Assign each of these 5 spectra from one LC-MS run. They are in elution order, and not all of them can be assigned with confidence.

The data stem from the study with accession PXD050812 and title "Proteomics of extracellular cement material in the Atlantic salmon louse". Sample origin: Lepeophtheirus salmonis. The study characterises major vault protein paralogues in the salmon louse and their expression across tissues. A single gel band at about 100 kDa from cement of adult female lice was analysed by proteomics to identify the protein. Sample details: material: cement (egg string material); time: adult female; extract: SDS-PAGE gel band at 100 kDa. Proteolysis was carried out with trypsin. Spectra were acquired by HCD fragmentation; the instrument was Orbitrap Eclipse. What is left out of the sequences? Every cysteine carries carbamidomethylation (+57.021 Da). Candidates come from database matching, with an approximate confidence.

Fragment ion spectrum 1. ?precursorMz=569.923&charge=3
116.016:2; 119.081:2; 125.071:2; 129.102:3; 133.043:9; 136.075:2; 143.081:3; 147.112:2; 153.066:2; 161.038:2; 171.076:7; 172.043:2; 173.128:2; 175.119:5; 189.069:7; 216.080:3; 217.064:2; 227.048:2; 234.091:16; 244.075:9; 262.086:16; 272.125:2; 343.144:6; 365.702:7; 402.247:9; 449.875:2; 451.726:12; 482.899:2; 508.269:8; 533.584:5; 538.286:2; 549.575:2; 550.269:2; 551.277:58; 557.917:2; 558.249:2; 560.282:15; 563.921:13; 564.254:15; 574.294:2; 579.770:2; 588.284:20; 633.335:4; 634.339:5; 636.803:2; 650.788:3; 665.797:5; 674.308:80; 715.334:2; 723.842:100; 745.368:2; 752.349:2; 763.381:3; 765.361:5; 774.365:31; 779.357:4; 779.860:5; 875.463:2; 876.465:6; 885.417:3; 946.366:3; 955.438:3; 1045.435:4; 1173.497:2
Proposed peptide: unidentified
Precursor neutral mass: 1706.747 Da

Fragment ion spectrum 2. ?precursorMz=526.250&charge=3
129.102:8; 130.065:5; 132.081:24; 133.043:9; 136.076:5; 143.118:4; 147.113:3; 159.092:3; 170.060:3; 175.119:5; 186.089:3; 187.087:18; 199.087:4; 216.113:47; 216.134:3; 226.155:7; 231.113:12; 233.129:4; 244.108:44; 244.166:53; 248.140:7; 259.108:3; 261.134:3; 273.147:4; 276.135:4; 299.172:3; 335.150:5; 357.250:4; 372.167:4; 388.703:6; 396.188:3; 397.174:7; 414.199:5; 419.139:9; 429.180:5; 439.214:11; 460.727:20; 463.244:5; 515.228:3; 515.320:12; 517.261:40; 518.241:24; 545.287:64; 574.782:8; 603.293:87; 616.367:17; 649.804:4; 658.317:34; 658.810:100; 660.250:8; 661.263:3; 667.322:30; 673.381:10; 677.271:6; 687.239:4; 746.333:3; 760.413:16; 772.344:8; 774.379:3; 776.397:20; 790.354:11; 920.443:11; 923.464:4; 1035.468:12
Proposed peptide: unassigned
Precursor neutral mass: 1575.728 Da
Part of the spectrum fits: QFCTGTIPK/2 at m/z 526.27, with 147.11 = y1; 244.17 = y2; 276.14 = b2; 357.25 = y3; 515.32 = y5; 616.37 = y6; 776.40 = y7; 923.46 = y8

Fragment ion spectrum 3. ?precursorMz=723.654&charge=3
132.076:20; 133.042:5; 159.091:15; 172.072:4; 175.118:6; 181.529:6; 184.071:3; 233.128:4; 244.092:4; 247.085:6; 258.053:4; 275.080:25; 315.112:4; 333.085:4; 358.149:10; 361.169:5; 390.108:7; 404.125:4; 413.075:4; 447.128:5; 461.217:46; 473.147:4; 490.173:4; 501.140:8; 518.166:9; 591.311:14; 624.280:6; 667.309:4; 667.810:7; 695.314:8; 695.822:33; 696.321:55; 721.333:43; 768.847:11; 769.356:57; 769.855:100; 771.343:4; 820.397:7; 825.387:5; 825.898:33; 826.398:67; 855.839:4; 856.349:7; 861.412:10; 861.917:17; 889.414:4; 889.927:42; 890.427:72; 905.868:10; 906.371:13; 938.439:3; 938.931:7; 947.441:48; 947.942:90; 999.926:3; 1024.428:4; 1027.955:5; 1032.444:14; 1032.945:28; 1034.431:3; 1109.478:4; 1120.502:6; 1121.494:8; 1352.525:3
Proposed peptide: NCDGALFGGRPCTGNSTVER via the M+1 peak
How sure: 90%
Calculated monoisotopic mass: 2166.9535 Da
Explained intensity: 70%
Precursor neutral mass: 2167.940 Da (M+1 peak)
Assigned peaks: 175.12 = y1; 591.31 = y5; 1120.50 = y10; 667.31 = y12^2; 695.82 = y13^2; 769.36 = y14^2; 825.90 = y15^2; 861.41 = y16^2; 889.93 = y17^2; 947.44 = y18^2; 275.08 = b2; 390.11 = b3; 447.13 = b4; 518.17 = b5; 938.44 = y18-H2O^2; 938.93 = y18-NH3^2; 258.05 = b2-NH3; 501.14 = b5-NH3; 247.09 = a2; 244.09 = int(DGA); 333.09 = int(CDG); 133.04 = imm. C(cam); 667.81 = y12^2 iso1; 696.32 = y13^2 iso1; 769.86 = y14^2 iso1; 826.40 = y15^2 iso1; 861.92 = y16^2 iso1; 890.43 = y17^2 iso1; 947.94 = y18^2 iso1
Likely also present: NGWTGRDCNECVPYPGCK/3 at m/z 723.97, with 172.07 = b2; 358.15 = b3; 461.22 = y4; 624.28 = y5; 721.33 = y6; 820.40 = y7

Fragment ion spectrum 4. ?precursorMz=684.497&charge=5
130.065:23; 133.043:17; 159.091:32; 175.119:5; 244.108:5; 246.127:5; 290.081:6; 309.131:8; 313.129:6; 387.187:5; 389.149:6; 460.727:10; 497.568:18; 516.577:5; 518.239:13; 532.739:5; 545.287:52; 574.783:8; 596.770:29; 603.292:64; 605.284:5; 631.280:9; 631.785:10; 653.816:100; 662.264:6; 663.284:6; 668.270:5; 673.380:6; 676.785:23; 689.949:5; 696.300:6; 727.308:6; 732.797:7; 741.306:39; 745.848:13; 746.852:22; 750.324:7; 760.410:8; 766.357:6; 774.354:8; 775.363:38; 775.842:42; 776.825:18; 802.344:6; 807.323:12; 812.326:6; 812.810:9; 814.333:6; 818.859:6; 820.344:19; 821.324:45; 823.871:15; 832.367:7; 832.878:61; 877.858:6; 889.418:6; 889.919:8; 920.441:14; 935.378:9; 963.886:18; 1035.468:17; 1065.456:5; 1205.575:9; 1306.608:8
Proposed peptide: NGHCITHPFQCECIDGWTGLDCSKPICR
How sure: 99%
Calculated monoisotopic mass: 3417.4570 Da
Explained intensity: 77%
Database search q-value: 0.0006
Precursor neutral mass: 3417.449 Da
Assigned peaks: 175.12 = y1; 545.29 = y4; 673.38 = y5; 760.41 = y6; 920.44 = y7; 460.73 = y7^2; 1035.47 = y8; 518.24 = y8^2; 574.78 = y9^2; 1205.58 = y10; 603.29 = y10^2; 1306.61 = y11; 653.82 = y11^2; 746.85 = y12^2; 775.36 = y13^2; 832.88 = y14^2; 889.42 = y15^2; 309.13 = b3; 820.34 = b7; 532.74 = b9^2; 596.77 = b10^2; 676.79 = b11^2; 741.31 = b12^2; 821.32 = b13^2; 877.86 = b14^2; 935.38 = b15^2; 963.89 = b16^2; 766.36 = y13-H2O^2; 823.87 = y14-H2O^2; 802.34 = b7-H2O; 668.27 = b11-NH3^2; 732.80 = b12-NH3^2; 812.33 = b13-H2O^2; 812.81 = b13-NH3^2; 244.11 = int(GW); 290.08 = int(CE); 387.19 = int(TGLD); 389.15 = int(CID); 662.26 = int(PFQCE); 133.04 = imm. C(cam); 159.09 = imm. W; 889.92 = y15^2 iso1

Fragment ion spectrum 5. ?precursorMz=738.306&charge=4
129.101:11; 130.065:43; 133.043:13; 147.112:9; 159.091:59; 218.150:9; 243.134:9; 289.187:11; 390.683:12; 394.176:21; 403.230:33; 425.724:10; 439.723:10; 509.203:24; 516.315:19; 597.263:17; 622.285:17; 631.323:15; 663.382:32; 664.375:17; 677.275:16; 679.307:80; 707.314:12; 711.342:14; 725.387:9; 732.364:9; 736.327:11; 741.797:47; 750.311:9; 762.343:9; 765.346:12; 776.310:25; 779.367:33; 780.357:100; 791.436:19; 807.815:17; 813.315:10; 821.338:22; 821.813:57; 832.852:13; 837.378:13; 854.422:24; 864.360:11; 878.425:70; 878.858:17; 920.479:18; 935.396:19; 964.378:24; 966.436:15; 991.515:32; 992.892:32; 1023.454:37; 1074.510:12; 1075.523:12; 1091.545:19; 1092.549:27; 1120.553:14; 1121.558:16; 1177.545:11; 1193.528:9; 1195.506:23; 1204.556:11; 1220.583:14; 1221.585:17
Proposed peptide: not identified
Precursor neutral mass: 2949.195 Da